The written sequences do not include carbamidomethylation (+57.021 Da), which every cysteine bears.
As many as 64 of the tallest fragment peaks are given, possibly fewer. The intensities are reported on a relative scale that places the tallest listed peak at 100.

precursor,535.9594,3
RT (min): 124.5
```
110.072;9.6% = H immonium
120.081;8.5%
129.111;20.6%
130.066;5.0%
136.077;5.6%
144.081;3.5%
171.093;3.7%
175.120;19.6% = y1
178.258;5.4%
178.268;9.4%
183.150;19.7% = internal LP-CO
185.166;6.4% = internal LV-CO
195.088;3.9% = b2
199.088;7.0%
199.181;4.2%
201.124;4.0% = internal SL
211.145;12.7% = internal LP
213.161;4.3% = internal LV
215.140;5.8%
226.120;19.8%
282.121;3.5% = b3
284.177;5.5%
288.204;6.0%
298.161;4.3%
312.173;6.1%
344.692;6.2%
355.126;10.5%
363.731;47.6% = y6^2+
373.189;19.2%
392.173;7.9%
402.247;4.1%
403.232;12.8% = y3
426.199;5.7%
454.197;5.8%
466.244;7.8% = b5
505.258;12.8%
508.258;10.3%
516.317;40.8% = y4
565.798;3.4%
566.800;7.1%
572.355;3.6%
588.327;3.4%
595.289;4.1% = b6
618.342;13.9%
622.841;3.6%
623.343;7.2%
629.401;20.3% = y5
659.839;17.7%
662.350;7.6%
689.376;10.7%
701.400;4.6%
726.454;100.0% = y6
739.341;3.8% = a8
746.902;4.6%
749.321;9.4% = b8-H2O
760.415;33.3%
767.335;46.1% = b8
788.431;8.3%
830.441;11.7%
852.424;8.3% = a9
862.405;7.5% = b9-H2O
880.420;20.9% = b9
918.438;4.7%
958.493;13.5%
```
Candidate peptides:
* GHSLAEDGLPLLVER: firm, 99%
Modified residues: none; Molecular formula: C70H116N20O23; Calculated monoisotopic mass: 1604.8522 Da; Precursor mass error: +2.6 ppm; Share of listed intensity explained: 53%; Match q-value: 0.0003; Protein match: Phosphoglycolate phosphatase (gph2, Q2K7M5); Protein's organism: Rhizobium etli

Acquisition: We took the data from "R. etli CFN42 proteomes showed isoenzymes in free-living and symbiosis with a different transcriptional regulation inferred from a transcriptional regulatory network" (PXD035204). In terms of species, the sample is from Rhizobium etli CFN 42. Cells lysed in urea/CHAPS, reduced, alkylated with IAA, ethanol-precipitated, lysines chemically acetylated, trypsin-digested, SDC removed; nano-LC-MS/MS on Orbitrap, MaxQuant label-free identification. Recorded for this sample: strain: CFN42; material: bacteroids from root nodules; setting: symbiosis with Phaseolus vulgaris; time: 18 days post-inoculation. Proteins were digested with trypsin. The peptide ions were fragmented by HCD; the mass spectrometer was LTQ.